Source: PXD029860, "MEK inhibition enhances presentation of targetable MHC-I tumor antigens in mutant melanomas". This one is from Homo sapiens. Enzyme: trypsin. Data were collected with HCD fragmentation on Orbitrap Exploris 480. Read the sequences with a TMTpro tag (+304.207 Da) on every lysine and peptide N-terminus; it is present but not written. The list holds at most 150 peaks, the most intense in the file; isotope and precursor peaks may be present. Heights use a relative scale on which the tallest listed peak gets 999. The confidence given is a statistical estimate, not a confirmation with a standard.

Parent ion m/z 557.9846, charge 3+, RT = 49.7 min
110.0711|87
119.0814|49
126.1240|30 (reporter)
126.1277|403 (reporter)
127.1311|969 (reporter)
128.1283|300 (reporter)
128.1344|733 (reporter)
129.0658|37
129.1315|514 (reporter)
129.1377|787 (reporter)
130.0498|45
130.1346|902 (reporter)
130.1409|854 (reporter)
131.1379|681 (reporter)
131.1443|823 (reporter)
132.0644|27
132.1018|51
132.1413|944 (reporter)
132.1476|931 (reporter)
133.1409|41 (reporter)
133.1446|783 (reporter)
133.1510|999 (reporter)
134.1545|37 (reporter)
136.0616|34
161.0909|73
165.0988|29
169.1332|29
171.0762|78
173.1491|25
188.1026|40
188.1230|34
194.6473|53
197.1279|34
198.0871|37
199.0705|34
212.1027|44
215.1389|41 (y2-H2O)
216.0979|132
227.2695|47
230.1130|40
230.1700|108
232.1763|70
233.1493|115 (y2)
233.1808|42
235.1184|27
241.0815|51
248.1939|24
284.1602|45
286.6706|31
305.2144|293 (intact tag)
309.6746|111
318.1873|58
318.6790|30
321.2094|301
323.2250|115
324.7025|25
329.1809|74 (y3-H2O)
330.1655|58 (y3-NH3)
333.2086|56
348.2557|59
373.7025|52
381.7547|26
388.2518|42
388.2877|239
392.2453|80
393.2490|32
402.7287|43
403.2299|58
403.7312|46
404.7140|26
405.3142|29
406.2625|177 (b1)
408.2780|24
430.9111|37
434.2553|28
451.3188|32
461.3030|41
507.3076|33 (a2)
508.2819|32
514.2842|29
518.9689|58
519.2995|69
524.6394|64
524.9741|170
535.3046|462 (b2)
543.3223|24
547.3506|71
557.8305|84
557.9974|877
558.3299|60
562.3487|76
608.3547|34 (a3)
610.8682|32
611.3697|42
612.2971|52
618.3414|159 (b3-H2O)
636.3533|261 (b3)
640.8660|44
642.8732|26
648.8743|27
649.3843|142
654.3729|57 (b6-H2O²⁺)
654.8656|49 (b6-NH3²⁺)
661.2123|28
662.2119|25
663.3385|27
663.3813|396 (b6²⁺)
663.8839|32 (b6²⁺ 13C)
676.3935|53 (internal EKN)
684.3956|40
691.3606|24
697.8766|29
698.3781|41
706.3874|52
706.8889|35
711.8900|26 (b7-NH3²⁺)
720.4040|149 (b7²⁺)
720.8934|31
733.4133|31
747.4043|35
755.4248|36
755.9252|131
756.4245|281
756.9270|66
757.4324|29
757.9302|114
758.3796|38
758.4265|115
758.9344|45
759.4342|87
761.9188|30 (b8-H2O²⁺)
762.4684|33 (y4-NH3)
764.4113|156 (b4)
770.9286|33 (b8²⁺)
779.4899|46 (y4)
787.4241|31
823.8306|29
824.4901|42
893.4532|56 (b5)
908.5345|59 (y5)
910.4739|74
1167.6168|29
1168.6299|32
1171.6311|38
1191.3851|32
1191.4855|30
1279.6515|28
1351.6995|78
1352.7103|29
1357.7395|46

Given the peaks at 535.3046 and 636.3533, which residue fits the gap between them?
Difference 101.0487, in line with threonine (T) (residue mass 101.0477).

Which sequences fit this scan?
TETQEKNTL (almost certain)

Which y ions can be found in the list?
y2, y4 and y5.

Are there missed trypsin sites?
The sequence shows 1: after K6.

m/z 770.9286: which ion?
The ion observed at m/z 770.9286 is b8²⁺. It represents the first 8 residues (TETQEKNT), charge 2+.

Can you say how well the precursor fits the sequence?
The calculated m/z equals 557.9851; accordingly, the error equals -1.0 ppm.